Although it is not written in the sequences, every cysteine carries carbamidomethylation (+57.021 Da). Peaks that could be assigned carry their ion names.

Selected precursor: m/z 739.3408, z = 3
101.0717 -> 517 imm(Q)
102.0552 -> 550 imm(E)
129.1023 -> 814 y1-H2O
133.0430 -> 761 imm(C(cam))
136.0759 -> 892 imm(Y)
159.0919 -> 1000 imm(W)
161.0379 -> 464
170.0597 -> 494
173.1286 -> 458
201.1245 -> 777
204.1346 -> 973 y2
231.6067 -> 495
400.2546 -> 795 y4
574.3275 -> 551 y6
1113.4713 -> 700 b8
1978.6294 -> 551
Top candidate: WFDREYSELGCQASSPVGK
Reliability: toss-up
Precursor neutral mass: 2215.001 Da

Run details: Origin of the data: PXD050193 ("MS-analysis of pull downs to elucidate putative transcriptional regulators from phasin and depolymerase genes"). Sample from Cupriavidus necator H16. Promoter pull-down assays with crude protein extracts of a Ralstonia eutropha (Cupriavidus necator) H16-derived PHA copolymer-producing strain were used to find putative transcriptional regulators of the phasin gene phaP1 and the depolymerase genes phaZ3 and phaZ5. Extracts came from the growth phase (24 h, basal PHA) and the PHA-accumulation phase (72 h) on canola oil. Biotinylated promoter DNA on streptavidin magnetic beads pulled down proteins from French-press lysates. Eluates were separated by SDS-PAGE, then in-gel reduced, alkylated and trypsin-digested, and desalted on C18 StageTips. Analysis used a 50 cm C18 nanoLC column on a Q Exactive HF, DDA top10 HCD. Sample conditions: strain: Re2058/pCB113 (derived from H16); material: promoter pull-down eluate from crude protein extract; medium: mineral salts medium with canola oil and urea; treatment: promoter DNA pull-down. The digesting enzyme was trypsin. Tandem mass spectra were obtained on Q Exactive HF. Charge deconvolution was applied to those fragments whose charge was readable.